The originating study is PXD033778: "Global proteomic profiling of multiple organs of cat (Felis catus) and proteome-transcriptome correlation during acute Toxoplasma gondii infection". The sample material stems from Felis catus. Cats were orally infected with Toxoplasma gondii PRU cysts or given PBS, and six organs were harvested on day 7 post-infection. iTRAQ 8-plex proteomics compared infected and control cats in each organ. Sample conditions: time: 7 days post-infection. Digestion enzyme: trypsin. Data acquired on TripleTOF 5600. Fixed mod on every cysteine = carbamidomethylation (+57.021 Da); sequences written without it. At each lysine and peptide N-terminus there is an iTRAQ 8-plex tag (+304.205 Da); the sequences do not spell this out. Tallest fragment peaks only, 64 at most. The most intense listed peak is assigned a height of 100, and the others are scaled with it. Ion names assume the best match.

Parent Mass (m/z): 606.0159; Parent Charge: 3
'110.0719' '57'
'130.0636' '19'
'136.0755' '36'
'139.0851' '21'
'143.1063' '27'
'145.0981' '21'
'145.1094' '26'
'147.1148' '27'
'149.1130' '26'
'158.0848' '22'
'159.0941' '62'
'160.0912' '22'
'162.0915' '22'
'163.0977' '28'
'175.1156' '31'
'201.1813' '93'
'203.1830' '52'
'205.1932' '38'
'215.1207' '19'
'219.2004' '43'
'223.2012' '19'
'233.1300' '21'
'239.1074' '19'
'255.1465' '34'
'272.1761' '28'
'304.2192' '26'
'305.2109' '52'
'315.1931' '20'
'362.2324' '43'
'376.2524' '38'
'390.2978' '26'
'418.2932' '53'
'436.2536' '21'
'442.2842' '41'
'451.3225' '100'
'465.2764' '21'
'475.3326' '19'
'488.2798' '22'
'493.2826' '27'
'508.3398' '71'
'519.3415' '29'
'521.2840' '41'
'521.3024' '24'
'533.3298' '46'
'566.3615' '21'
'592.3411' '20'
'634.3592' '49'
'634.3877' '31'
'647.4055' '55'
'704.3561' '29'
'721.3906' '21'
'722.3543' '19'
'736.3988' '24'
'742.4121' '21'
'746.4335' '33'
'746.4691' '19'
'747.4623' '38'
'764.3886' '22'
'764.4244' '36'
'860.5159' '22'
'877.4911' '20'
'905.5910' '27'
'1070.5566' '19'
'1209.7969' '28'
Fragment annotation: 110.0719: Imm-H, 136.0755: Imm-Y, 175.1156: y1, 255.1465: y2-NH3, 272.1761: y2, 305.2109: whole tag, 390.2978: a1, 418.2932: b1, 442.2842: y4, 519.3415: b2, 647.4055: b3, 742.4121: y6, 746.4691: b4, 764.4244: b11-NH3++, 1070.5566: y9
Call: LTQVLNTHYVAPR
Confidence: very high, 98%
Mods: only the fixed ones
Monoisotopic mass: 1815.0310 Da
Explained intensity: 26%
Observed mass: 1815.026 Da
Order taken from the database: L5-T7, H8-Y9, V10-A11